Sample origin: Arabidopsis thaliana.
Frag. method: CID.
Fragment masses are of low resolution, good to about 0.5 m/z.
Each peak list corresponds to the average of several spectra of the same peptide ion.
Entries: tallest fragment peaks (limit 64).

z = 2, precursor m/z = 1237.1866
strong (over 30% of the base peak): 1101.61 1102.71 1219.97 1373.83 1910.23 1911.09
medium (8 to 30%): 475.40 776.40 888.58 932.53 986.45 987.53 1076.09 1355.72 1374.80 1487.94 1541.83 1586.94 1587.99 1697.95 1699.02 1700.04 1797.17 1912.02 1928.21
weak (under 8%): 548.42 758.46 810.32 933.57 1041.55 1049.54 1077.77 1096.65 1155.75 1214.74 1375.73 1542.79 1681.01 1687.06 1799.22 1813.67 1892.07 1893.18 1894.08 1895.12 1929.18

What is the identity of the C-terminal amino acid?
Lysine [K].

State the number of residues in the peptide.
16 residues.

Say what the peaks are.
776.40 = y4; 932.53 = y5; 1487.94 = y9; 1586.94 = y10; 1928.21 = y13; 1049.54 = y15^2+; 475.40 = b2; 986.45 = b7; 1101.61 = b8; 1541.83 = b11; 1697.95 = b12; 1910.23 = b14; 758.46 = y4-H2O; 1077.77 = y6-H2O; 1355.72 = y8-NH3; 1681.01 = b12-NH3; 1892.07 = b14-H2O; 1893.18 = b14-NH3; 933.57 = y5 isotope; 987.53 = b7 isotope; 1102.71 = b8 isotope; 1542.79 = b11 isotope; 1587.99 = y10 isotope; 1699.02 = b12 isotope; 1894.08 = b14-NH3 isotope; 1911.09 = b14 isotope; 1929.18 = y13 isotope

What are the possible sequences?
{"[+304.2054]-AVANQVVDNYYRPDLK[+304.2054]": "high, 99%"}

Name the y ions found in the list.
y4, y5, y9, y10, y13 and y15.

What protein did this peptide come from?
Large ribosomal subunit protein eL28z (RPL28A, O82204), residues 100 to 115.

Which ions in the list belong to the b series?
b2, b7, b8, b11, b12 and b14.

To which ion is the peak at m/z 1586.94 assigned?
m/z 1586.94 is assigned as y10, that is, the last 10 residues (VDNYYRPDLK), charge 1+.